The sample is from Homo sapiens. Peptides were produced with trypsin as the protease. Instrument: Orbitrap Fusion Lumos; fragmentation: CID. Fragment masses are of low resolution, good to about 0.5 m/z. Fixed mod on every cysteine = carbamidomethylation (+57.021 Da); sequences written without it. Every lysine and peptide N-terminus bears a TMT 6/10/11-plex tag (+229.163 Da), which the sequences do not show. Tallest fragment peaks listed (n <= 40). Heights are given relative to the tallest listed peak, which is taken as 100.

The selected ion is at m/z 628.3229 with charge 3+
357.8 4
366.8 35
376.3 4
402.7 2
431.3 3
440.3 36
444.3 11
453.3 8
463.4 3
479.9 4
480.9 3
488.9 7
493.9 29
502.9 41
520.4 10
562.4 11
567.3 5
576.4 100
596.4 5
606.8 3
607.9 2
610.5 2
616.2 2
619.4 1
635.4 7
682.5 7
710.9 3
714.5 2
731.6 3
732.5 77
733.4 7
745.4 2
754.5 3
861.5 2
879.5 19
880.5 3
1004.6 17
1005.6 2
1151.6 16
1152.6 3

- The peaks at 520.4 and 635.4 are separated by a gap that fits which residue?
  Observed difference: 115.0. Matching residue: aspartate (D). Residue mass: 115.0.

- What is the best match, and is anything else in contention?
  * HGYGCTVFPDGSK, 99%

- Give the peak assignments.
  366.8 = y5^2+, 376.3 = y1, 431.3 = y6-18^2+, 440.3 = y6^2+, 444.3 = b6-18^2+, 453.3 = b6^2+, 463.4 = y2, 493.9 = b7-18^2+, 502.9 = b7^2+, 520.4 = y3, 567.3 = b8-18^2+, 576.4 = b8^2+, 635.4 = y4, 682.5 = b10^2+, 710.9 = b11^2+, 714.5 = y5-18, 732.5 = y5, 733.4 = y5 isotope, 754.5 = b12^2+, 879.5 = y6, 880.5 = y6 isotope, 1004.6 = b7, 1005.6 = b7 isotope, 1151.6 = b8, 1152.6 = b8 isotope

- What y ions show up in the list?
  y1, y2, y3, y4, y5 and y6.

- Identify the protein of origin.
  Junctophilin-1 (JPH1, Q9HDC5), residues 314 to 326.

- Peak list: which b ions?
  b6, b7, b8, b10, b11 and b12.